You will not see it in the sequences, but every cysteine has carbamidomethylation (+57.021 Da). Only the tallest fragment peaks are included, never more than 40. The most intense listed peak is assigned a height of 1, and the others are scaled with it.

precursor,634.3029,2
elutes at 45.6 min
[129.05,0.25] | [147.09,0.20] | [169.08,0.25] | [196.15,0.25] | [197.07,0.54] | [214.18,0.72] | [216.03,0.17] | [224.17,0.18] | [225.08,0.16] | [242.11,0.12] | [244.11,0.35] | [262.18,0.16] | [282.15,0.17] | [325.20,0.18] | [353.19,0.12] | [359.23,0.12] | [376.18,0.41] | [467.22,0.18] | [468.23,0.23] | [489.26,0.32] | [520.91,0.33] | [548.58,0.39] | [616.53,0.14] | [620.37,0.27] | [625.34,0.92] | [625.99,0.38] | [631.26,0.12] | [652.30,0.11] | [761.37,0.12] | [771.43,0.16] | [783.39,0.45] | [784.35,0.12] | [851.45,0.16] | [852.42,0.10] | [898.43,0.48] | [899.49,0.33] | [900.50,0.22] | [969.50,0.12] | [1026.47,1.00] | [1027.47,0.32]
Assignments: 147.09 [y1] | 262.18 [y2] | 376.18 [y3] | 489.26 [y4] | 620.37 [y5] | 783.39 [y6] | 898.43 [y7] | 969.50 [y8] | 1026.47 [y9] | 242.11 [b2] | 129.05 [y1-18] | 244.11 [y2-18] | 359.23 [y3-17] | 224.17 [b2-18] | 282.15 [b3-17] | 353.19 [b4-17] | 467.22 [b5-18] | 468.23 [b5-17] | 631.26 [b6-17] | 761.37 [b7-18] | 214.18 [a2] | 625.34 [p-18^2] | 784.35 [y6 isotope] | 899.49 [y7 isotope] | 1027.47 [y9 isotope]
Best candidate: QIGADYMINDK
Conf.: 99%
Elemental formula: C54H86N14O19S
Calculated monoisotopic mass: 1266.5914 Da
Explained intensity: 69%
Cleavages seen: 9 of 10

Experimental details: Protease: trypsin. How were the spectra acquired? On Orbitrap Fusion, using HCD. Fragments were measured at unit resolution, so match them within 0.5 m/z.